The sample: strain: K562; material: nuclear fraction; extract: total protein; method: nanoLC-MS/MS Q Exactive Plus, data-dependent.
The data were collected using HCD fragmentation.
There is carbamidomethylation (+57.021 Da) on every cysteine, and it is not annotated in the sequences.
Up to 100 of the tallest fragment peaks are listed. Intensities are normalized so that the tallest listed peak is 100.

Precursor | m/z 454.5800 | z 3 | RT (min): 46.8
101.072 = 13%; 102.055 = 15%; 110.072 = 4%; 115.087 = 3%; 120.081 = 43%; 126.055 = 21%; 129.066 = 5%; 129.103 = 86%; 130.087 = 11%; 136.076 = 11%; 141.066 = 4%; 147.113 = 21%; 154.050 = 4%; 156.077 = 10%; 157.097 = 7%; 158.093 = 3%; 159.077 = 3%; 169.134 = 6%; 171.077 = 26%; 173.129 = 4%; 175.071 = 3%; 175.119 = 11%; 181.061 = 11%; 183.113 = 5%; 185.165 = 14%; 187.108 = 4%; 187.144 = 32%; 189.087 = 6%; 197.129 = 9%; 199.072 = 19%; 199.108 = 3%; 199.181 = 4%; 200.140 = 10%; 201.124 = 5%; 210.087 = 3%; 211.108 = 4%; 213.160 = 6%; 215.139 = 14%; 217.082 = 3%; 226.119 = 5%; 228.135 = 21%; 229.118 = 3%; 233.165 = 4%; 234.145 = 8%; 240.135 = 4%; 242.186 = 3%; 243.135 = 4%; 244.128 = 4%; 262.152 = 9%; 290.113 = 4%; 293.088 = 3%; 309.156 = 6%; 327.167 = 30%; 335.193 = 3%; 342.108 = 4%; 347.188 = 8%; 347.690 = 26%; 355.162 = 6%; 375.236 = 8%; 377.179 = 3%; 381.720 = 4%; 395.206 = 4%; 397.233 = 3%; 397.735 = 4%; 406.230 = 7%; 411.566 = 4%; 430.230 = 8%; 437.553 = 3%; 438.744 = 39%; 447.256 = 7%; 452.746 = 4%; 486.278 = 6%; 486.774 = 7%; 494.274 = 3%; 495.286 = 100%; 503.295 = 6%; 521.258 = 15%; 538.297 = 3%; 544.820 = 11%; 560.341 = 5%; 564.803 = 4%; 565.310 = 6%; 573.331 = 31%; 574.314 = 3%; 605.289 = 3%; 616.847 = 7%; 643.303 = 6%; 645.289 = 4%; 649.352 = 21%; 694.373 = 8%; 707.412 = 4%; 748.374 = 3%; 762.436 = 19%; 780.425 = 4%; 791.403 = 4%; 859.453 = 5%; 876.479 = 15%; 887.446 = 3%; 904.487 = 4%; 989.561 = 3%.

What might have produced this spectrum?
ESGVINLKDATSK (0.99)

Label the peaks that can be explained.
m/z 102.055: a1
m/z 129.103: y1-18
m/z 130.087: y1-17
m/z 147.113: y1
m/z 189.087: a2
m/z 199.072: b2-18
m/z 217.082: b2
m/z 226.119: internal SGV-18
m/z 234.145: y2
m/z 244.128: internal SGV
m/z 335.193: y3
m/z 355.162: b4-18
m/z 381.720: y7^2
m/z 406.230: y4
m/z 411.566: y12^3
m/z 430.230: y8-17^2
m/z 438.744: y8^2
m/z 486.278: y9-18^2
m/z 486.774: y9-17^2
m/z 495.286: y9^2
m/z 521.258: y5
m/z 544.820: y10^2
m/z 564.803: b11^2
m/z 573.331: y11^2
m/z 616.847: y12^2
m/z 649.352: y6
m/z 762.436: y7
m/z 859.453: y8-17
m/z 876.479: y8
m/z 989.561: y9